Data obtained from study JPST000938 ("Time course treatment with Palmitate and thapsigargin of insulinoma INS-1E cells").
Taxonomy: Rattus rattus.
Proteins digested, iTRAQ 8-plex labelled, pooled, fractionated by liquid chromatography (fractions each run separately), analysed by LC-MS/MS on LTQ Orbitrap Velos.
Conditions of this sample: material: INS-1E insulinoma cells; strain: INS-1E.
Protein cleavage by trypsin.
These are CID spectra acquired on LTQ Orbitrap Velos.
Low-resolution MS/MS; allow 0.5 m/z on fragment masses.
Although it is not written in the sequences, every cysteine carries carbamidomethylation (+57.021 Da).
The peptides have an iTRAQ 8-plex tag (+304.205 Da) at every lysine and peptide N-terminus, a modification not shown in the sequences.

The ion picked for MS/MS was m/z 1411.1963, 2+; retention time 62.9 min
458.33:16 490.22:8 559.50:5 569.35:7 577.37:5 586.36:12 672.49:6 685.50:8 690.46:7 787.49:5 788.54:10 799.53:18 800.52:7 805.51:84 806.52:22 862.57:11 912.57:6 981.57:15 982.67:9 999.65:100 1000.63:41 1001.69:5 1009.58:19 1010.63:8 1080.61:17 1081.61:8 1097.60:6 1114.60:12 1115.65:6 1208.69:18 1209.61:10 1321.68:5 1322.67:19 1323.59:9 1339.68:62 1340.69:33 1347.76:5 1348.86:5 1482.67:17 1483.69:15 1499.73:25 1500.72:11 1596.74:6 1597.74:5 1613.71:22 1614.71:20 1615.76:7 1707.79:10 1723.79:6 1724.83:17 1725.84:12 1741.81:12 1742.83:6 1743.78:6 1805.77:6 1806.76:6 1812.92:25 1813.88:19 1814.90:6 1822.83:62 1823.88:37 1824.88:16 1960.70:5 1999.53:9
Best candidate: ANSLDGFAQNCPQDSINVQPVSR 99%
Calculated monoisotopic mass: 2820.3768 Da
Mass error: +0.5 ppm
Backbone bonds with an ion: 17 of 22
Order not shown by the fragments: A1-N2, P12-Q13, P20-R23
Ion assignments:
- y4, 458.33
- y5, 586.36
- y6, 685.50
- y7, 799.53
- y8, 912.57
- y9, 999.65
- y10, 1114.60
- y12, 1339.68
- y13, 1499.73
- y14, 1613.71
- y15, 1741.81
- y16, 1812.92
- b2, 490.22
- b3, 577.37
- b4, 690.46
- b5, 805.51
- b6, 862.57
- b7, 1009.58
- b8, 1080.61
- b9, 1208.69
- b10, 1322.67
- b11, 1482.67
- b13, 1707.79
- b14, 1822.83
- y5-NH3, 569.35
- y10-NH3, 1097.60
- y12-H2O, 1321.68
- y14-NH3, 1596.74
- y15-H2O, 1723.79
- y15-NH3, 1724.83
- b3-H2O, 559.50
- b4-H2O, 672.49
- b5-H2O, 787.49
- b5-NH3, 788.54
- b14-NH3, 1805.77
- a7 or y9-H2O, 981.57
- y7 isotope, 800.52
- b5 isotope, 806.52
- y9 isotope, 1000.63
- b7 isotope, 1010.63
- b8 isotope, 1081.61
- y10 isotope, 1115.65
- b9 isotope, 1209.61
- b10 isotope, 1323.59
- y12 isotope, 1340.69
- b11 isotope, 1483.69
- y13 isotope, 1500.72
- y14-NH3 isotope, 1597.74
- y14 isotope, 1614.71
- y15-NH3 isotope, 1725.84
- y15 isotope, 1742.83
- b14-NH3 isotope, 1806.76
- y16 isotope, 1813.88
- b14 isotope, 1823.88